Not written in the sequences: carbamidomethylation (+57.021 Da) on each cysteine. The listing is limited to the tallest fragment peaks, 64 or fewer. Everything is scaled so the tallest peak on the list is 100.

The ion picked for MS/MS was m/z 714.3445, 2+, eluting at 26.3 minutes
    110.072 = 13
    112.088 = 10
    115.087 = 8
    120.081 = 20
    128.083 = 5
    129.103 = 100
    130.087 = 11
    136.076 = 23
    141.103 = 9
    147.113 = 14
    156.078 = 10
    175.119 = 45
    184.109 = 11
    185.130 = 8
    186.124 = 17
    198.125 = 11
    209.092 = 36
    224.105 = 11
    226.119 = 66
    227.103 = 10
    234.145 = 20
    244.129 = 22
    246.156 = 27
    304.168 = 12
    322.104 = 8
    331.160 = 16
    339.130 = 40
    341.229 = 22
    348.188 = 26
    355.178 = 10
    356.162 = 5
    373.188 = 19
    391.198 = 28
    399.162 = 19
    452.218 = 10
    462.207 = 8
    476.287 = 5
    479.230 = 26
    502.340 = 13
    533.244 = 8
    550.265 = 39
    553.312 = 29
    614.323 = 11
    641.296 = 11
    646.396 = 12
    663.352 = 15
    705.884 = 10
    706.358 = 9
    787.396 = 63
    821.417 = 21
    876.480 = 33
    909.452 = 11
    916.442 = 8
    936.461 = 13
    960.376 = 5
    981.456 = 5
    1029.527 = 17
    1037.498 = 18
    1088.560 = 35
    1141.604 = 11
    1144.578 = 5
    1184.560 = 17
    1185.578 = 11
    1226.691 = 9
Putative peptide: DKFTDSAIAMNSK - 99%
Modified residues: none; Monoisotopic mass: 1426.6762 Da; Precursor mass error: -1.2 ppm; Explained intensity: 44%; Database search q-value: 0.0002; Organism: Homo sapiens; Order taken from the database: D1-K2, S6-A7
Peak annotations:
| m/z | ion |
|---|---|
| 120.081 | imm(F) |
| 129.103 | y1-H2O |
| 130.087 | y1-NH3 |
| 147.113 | y1 |
| 226.119 | b2-H2O |
| 227.103 | b2-NH3 |
| 234.145 | y2 |
| 244.129 | b2 |
| 331.160 | y3-NH3 |
| 348.188 | y3 |
| 373.188 | b3-H2O |
| 391.198 | b3 |
| 462.207 | y4-NH3 |
| 479.230 | y4 |
| 533.244 | y5-NH3 |
| 550.265 | y5 |
| 641.296 | b12^2 |
| 663.352 | y6 |
| 821.417 | y8 |
| 936.461 | y9 |
| 1037.498 | y10 |
| 1184.560 | y11 |

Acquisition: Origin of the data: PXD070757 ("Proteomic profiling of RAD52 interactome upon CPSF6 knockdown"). Sample source (organism): Homo sapiens. Proteins were proteolysed with trypsin. Fragmentation was carried out by HCD, with Q Exactive as the instrument.